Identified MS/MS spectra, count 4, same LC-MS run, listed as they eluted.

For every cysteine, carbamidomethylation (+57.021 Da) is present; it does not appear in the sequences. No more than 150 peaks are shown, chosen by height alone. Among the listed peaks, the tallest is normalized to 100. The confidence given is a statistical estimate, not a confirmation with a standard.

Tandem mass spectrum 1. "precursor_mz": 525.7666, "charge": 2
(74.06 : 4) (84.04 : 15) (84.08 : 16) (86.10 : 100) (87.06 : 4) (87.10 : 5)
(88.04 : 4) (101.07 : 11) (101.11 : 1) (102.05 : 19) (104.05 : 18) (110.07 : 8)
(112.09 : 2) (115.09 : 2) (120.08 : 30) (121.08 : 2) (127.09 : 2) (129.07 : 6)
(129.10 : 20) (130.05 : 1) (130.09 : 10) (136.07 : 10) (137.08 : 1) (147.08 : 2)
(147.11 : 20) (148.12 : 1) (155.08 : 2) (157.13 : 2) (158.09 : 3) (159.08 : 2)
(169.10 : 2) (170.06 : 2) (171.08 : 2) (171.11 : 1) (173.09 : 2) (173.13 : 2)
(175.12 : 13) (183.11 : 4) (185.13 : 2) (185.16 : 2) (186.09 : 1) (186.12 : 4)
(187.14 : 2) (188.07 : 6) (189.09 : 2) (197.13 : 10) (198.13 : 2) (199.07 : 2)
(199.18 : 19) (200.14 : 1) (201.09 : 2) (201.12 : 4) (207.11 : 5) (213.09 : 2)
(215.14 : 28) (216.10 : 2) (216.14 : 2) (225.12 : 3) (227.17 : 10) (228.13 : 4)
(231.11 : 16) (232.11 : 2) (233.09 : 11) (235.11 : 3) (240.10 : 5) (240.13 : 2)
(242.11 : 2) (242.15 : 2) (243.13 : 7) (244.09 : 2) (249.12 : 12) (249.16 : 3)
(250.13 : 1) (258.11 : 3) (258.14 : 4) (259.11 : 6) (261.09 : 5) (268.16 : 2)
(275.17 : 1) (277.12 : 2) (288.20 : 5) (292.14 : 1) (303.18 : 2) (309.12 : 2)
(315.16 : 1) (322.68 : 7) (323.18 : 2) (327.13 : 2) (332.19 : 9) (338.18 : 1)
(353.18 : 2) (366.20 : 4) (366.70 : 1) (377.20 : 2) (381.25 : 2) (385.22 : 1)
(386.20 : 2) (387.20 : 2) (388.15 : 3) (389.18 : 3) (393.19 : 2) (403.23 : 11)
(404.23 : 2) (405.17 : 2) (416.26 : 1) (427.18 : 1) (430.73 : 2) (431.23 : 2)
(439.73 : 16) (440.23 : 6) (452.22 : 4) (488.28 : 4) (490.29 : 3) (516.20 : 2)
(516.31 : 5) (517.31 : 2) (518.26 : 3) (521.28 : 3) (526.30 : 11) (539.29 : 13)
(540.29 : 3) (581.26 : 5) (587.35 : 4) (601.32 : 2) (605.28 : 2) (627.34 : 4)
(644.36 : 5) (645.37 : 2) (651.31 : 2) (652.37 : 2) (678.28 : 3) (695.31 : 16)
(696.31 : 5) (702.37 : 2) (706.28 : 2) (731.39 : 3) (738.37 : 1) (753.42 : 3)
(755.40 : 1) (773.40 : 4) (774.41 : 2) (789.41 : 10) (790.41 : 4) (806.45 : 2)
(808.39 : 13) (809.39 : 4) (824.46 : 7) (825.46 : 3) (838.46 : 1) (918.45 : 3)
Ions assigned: 84.04 [imm E-H2O], 86.10 [imm L/I], 87.06 [imm N], 87.10 [imm L/I isotope], 102.05 [a1], 112.09 [imm R-NH3], 136.07 [imm Y], 137.08 [imm Y isotope], 158.09 [y1-NH3], 175.12 [y1], 215.14 [a2], 216.14 [a2 isotope], 225.12 [b2-H2O], 243.13 [b2], 338.18 [y2], 452.22 [y3], 581.26 [y4], 678.28 [y5-NH3], 695.31 [y5], 696.31 [y5 isotope], 808.39 [y6], 809.39 [y6 isotope]
Best candidate: EIINENYR (0.90) or EFEQLAGQK selected as M+1 (0.10)
Different peptides fit this precursor.
Calculated monoisotopic mass: 1049.5142 Da
Intensity explained: 32%
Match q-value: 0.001

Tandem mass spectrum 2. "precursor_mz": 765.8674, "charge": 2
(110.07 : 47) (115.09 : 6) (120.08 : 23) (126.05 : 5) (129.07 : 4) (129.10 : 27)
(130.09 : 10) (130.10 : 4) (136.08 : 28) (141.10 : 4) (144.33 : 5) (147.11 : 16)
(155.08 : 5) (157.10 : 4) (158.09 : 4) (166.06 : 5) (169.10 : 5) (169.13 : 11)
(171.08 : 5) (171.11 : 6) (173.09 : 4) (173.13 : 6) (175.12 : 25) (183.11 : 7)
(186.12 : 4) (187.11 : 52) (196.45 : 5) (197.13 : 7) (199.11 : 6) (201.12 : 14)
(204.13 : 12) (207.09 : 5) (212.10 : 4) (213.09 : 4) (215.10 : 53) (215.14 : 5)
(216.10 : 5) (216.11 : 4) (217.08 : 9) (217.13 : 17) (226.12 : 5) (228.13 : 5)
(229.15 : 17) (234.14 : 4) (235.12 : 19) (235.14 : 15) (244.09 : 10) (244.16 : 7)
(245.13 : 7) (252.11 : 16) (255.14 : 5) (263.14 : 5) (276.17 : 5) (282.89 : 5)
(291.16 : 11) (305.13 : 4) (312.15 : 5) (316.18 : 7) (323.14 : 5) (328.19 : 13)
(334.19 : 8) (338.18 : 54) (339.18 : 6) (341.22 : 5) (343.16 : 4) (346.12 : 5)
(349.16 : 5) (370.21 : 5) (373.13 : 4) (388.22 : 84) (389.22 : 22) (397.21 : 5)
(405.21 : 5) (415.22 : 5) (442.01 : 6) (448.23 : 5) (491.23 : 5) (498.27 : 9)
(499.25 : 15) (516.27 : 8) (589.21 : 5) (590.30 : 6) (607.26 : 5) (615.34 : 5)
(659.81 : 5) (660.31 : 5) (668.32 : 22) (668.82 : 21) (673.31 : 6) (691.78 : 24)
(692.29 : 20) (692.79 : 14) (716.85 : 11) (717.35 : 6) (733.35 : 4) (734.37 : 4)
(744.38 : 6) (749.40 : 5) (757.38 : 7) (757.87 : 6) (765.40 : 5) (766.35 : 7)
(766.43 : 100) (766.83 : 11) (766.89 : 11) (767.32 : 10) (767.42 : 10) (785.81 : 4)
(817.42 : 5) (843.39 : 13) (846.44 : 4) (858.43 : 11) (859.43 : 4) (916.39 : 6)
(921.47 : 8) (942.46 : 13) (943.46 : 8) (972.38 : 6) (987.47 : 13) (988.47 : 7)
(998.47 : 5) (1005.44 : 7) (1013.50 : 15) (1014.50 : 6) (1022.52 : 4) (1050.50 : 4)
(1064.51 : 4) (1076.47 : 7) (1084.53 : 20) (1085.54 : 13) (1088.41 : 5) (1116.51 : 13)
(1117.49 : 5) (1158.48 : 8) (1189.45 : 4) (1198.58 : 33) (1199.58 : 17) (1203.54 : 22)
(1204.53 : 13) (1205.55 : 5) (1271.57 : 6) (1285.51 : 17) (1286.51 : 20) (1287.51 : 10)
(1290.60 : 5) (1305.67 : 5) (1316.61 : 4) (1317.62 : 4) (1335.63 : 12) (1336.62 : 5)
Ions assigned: 129.10 [y1-H2O], 130.09 [y1-NH3], 147.11 [y1], 186.12 [y2-H2O], 187.11 [a2], 204.13 [y2], 215.10 [b2], 216.11 [b2 isotope], 291.16 [y3], 328.19 [b3], 343.16 [int. NEV], 346.12 [int. SEE], 370.21 [y4-H2O], 373.13 [int. EEN], 388.22 [y4], 389.22 [y4 isotope], 397.21 [b4-H2O], 415.22 [b4], 498.27 [y5-H2O], 499.25 [y5-NH3], 516.27 [y5], 615.34 [y6], 744.38 [y7], 858.43 [y8], 859.43 [y8 isotope], 916.39 [b8], 987.47 [y9], 988.47 [y9 isotope], 1116.51 [y10], 1203.54 [y11]
Best candidate: DVLSEENEVQPSGK (0.99)
Calculated monoisotopic mass: 1529.7209 Da
Intensity explained: 28%
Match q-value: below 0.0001

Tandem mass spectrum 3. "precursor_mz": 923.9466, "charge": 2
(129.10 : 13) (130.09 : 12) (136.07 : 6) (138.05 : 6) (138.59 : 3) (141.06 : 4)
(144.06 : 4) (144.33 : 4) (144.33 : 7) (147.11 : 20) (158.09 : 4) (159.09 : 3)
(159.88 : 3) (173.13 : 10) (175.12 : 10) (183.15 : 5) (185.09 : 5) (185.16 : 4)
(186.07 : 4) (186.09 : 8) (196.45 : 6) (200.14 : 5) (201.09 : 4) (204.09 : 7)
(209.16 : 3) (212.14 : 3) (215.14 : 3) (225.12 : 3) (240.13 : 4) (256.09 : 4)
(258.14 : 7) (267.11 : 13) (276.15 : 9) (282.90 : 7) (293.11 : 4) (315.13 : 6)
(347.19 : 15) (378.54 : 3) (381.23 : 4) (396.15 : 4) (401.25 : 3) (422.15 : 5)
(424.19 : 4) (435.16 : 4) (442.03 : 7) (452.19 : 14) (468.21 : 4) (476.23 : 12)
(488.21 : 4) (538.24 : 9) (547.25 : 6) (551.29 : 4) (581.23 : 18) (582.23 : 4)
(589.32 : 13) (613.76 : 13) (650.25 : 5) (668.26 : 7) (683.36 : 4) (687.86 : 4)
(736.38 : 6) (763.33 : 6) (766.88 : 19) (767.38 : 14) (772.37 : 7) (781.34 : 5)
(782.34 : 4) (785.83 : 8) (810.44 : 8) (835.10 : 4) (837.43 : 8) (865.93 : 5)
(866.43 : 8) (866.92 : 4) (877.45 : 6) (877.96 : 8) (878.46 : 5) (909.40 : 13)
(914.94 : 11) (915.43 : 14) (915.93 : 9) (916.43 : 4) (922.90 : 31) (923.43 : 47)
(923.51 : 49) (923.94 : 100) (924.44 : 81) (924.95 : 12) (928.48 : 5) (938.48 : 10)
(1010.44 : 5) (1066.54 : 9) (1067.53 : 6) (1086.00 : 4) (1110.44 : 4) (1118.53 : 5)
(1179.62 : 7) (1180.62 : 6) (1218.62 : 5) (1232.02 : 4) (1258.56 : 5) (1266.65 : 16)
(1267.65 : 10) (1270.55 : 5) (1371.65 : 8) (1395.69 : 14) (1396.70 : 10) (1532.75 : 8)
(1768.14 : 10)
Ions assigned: 129.10 [y1-H2O], 130.09 [y1-NH3], 147.11 [y1], 158.09 [a2], 186.09 [b2], 201.09 [int. AE], 258.14 [y2-H2O], 267.11 [int. EH], 276.15 [y2], 315.13 [b3], 347.19 [y3], 396.15 [int. EHE], 424.19 [a4], 435.16 [b4-NH3], 452.19 [b4], 476.23 [y4], 547.25 [b10-H2O++], 581.23 [b5], 582.23 [b5 isotope], 589.32 [y5], 650.25 [b6-H2O], 668.26 [b6], 736.38 [y6], 763.33 [b7-H2O], 766.88 [y13++], 767.38 [y13++ isotope], 781.34 [b7], 782.34 [b7 isotope], 837.43 [y7], 866.92 [y15++], 909.40 [b8], 914.94 [prec-H2O++], 923.94 [prec++], 924.44 [prec++ isotope], 938.48 [y8], 1010.44 [b9], 1066.54 [y9], 1067.53 [y9 isotope], 1179.62 [y10], 1180.62 [y10 isotope], 1258.56 [b11], 1266.65 [y11], 1267.65 [y11 isotope], 1371.65 [b12], 1395.69 [y12], 1396.70 [y12 isotope], 1532.75 [y13]
Best candidate: NAEHESLQTTFIEAEK (0.99)
Calculated monoisotopic mass: 1845.8745 Da
Intensity explained: 56%
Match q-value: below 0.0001

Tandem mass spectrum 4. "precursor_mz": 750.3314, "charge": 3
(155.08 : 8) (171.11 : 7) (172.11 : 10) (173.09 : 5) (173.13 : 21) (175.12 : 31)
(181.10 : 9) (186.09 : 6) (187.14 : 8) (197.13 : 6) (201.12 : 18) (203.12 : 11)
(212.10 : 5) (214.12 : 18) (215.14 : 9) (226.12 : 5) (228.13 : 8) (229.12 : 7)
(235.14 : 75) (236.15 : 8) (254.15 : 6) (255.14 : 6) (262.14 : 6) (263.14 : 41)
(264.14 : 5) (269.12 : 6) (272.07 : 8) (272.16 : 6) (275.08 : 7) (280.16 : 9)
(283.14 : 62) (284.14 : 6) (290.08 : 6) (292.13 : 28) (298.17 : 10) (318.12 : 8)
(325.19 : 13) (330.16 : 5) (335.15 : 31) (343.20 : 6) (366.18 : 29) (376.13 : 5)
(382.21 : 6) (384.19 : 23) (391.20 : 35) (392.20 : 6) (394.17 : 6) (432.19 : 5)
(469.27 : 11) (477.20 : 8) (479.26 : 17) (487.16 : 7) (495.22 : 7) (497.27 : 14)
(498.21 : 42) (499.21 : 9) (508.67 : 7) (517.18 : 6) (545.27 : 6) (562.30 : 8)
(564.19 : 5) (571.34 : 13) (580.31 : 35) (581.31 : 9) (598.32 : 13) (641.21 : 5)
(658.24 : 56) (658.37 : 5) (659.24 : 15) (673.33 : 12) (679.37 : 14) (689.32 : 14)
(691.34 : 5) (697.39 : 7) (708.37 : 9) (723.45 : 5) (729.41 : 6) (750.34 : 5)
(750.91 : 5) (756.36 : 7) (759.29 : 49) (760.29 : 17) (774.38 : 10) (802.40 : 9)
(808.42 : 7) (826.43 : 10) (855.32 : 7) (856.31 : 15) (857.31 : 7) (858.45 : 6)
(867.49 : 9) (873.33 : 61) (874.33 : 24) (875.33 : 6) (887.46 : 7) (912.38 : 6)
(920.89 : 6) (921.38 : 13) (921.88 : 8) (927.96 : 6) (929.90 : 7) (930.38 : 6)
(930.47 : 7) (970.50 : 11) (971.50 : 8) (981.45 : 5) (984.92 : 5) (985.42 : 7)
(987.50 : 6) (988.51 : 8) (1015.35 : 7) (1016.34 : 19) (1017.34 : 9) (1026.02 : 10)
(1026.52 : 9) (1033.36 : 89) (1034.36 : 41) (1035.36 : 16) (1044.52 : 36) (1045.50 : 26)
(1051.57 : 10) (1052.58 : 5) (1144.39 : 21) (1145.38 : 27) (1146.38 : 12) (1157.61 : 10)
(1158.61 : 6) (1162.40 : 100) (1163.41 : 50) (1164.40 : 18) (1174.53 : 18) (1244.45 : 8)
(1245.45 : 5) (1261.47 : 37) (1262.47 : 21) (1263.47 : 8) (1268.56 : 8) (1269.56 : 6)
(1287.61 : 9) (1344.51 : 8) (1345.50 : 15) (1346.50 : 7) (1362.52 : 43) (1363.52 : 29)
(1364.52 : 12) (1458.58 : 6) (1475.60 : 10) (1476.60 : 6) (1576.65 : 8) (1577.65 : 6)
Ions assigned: 155.08 [int. PG], 173.13 [int. TV-CO], 175.12 [y1], 186.09 [int. GQ], 187.14 [int. TL-CO], 197.13 [int. TL-H2O], 201.12 [int. TV], 215.14 [int. TL], 226.12 [int. QP], 229.12 [int. VE], 235.14 [a2], 236.15 [a2 isotope], 263.14 [b2], 264.14 [b2 isotope], 272.07 [int. EC-H2O], 275.08 [int. CN], 283.14 [int. QPG], 284.14 [int. QPG isotope], 290.08 [int. EC], 292.13 [int. YQ], 318.12 [y2-NH3], 325.19 [int. QTL-H2O], 330.16 [int. TVE], 335.15 [y2], 343.20 [int. QTL], 376.13 [int. CNT], 384.19 [int. PGQT], 391.20 [b3], 392.20 [b3 isotope], 497.27 [int. PGQTL], 498.21 [y3], 499.21 [y3 isotope], 508.67 [y7-NH3++], 517.18 [y7++], 545.27 [b5], 598.32 [int. PGQTLT], 641.21 [y4-NH3], 658.24 [y4], 659.24 [y4 isotope], 673.33 [b6], 756.36 [b7-H2O], 759.29 [y5], 760.29 [y5 isotope], 774.38 [b7], 855.32 [y6-H2O], 856.31 [y6-NH3], 857.31 [y6-NH3 isotope], 873.33 [y6], 874.33 [y6 isotope], 875.33 [y6 2nd isotope], 887.46 [b8], 920.89 [y15-H2O++], 921.38 [y15-NH3++], 921.88 [y15-NH3++ isotope], 929.90 [y15++], 970.50 [b9-H2O], 971.50 [b9-H2O isotope], 984.92 [y16-H2O++], 985.42 [y16-NH3++], 988.51 [b9], 1015.35 [y7-H2O], 1016.34 [y7-NH3], 1017.34 [y7-NH3 isotope], 1033.36 [y7], 1034.36 [y7 isotope], 1035.36 [y7 2nd isotope], 1144.39 [y8-H2O], 1145.38 [y8-NH3], 1146.38 [y8-NH3 isotope], 1162.40 [y8], 1163.41 [y8 isotope], 1164.40 [y8 2nd isotope], 1244.45 [y9-NH3], 1245.45 [y9-NH3 isotope], 1261.47 [y9], 1262.47 [y9 isotope], 1263.47 [y9 2nd isotope], 1344.51 [y10-H2O], 1345.50 [y10-NH3], 1346.50 [y10-NH3 isotope], 1362.52 [y10], 1363.52 [y10 isotope], 1364.52 [y10 2nd isotope], 1458.58 [y11-NH3], 1475.60 [y11], 1476.60 [y11 isotope], 1576.65 [y12], 1577.65 [y12 isotope]
Best candidate: VYQPGQTLTVECNTCYCR (0.99)
Calculated monoisotopic mass: 2247.9711 Da
Intensity explained: 73%
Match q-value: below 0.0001
Likely co-fragmented peptide: VNLEDQINEAEAR (2+), giving 214.12 [b2], 689.32 [y6], 802.40 [y7], 1174.53 [y10], 1287.61 [y11]

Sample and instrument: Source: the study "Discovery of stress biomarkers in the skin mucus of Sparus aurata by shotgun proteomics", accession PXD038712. The sample under study is from Sparus aurata. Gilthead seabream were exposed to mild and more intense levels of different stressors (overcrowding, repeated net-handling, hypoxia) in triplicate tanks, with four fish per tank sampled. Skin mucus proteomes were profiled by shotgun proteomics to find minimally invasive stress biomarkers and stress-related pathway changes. Recorded for this sample: material: skin mucus; treatment: hypoxia. Digestion: trypsin. What were the spectra measured on? Q Exactive.